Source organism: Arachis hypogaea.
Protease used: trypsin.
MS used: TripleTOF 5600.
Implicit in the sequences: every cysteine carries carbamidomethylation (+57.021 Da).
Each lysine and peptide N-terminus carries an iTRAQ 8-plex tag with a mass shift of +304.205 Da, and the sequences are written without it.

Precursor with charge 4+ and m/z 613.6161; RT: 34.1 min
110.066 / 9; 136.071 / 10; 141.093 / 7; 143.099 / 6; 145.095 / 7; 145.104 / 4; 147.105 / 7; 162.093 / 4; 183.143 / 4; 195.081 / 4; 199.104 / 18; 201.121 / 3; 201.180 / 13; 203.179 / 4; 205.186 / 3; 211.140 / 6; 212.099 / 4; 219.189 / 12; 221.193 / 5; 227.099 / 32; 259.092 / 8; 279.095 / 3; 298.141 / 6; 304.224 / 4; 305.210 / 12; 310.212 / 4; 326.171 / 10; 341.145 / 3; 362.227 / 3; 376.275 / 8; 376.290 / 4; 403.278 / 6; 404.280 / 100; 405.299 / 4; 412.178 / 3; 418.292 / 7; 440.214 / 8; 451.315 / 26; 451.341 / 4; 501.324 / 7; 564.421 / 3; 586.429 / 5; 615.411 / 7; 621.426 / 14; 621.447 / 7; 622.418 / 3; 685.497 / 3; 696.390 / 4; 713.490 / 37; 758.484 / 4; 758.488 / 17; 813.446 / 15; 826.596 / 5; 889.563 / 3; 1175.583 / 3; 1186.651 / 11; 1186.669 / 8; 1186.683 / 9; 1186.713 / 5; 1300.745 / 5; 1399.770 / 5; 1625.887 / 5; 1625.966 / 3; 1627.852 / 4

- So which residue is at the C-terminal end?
  K, lysine.

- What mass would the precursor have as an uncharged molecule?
  By the relation M = (m/z − 1.00728) × 4, M is 2450.435 Da.

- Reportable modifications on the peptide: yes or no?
  Modifications to report: none.

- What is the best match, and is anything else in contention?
  VPLVIPEVNPEAMHGIK (0.99)

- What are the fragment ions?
  y1	451.315
y3	621.426
y4	758.484
y8	1186.651
y10	1399.770
y12	1625.887
y12++	813.446
b1	404.280
b4	713.490
a1	376.290
a3	586.429
a4	685.497
int(PEA)	298.141
int(PLV)	310.212
int(PEV)	326.171
int(NPE)	341.145
int(PEVN)	440.214